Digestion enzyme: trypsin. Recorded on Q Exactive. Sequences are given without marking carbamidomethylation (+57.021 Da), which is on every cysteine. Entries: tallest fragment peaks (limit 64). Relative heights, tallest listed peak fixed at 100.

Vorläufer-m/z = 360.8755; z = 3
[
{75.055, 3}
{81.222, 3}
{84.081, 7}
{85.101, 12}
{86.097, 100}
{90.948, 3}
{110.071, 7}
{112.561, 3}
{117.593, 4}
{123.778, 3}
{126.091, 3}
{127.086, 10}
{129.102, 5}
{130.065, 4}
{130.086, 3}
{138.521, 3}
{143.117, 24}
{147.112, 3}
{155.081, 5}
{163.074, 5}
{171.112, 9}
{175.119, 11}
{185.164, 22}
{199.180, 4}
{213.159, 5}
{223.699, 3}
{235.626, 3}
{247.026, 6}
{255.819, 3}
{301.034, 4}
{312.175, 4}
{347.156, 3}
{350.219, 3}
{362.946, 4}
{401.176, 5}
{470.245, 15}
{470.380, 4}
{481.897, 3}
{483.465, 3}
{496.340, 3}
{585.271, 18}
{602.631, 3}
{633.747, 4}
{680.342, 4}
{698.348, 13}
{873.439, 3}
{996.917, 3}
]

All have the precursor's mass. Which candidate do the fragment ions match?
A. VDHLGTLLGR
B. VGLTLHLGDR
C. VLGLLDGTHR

Select C (VLGLLDGTHR). b and y ions matched to peaks: 1 for A, 1 for B and 8 for C.

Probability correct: 99%
Matched peaks:
ion	m/z
y1	175.119
y2	312.175
y4	470.245
y4++	235.626
y5	585.271
y6	698.348
b2	213.159
b5	496.340
y6-H2O	680.342
a2	185.164
int LG-CO	143.117
int LG	171.112
L/I immonium	86.097
H immonium	110.071